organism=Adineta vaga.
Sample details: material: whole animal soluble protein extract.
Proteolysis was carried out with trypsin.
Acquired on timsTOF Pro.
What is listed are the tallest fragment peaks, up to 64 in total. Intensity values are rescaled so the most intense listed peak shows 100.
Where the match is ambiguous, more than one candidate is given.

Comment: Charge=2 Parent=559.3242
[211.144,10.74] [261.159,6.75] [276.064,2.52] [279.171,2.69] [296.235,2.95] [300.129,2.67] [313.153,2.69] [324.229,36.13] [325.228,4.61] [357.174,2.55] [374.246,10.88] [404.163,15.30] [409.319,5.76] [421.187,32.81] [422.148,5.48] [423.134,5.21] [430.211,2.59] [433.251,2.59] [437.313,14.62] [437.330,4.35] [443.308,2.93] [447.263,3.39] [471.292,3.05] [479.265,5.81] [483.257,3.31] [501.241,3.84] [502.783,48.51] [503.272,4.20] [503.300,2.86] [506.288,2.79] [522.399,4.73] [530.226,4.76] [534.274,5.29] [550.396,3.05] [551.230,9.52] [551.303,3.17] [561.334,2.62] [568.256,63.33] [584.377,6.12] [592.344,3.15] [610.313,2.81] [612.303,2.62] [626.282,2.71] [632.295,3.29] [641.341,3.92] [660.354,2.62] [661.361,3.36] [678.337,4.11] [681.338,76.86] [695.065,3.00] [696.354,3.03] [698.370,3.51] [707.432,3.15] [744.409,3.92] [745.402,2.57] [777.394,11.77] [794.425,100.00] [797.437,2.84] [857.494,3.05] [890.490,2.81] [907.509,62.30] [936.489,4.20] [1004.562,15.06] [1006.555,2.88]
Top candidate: LPLLIFC[Carbamidomethyl]NK - 0.80; or IPLLIFC[Carbamidomethyl]NK - 0.15
These differ only by I and L, which have the same mass.
Precursor neutral mass: 1116.634 Da
Fragment ions, assuming the first: {"794.425": "y6", "681.338": "y5", "568.256": "y4", "907.509": "y7", "502.783": "y8^2", "324.229": "b3", "421.187": "y3", "404.163": "y3-NH3", "1004.562": "y8", "437.313": "b4", "777.394": "y6-NH3", "374.246": "int LIF", "211.144": "b2", "551.230": "y4-NH3", "261.159": "y2", "584.377": "int PLLIF", "409.319": "a4", "422.148": "int FC[Carbamidomethyl]N", "534.274": "int LIFC[Carbamidomethyl]", "522.399": "a5", "744.409": "int PLLIFC[Carbamidomethyl]", "550.396": "b5", "857.494": "b7", "296.235": "a3", "890.490": "y7-NH3"}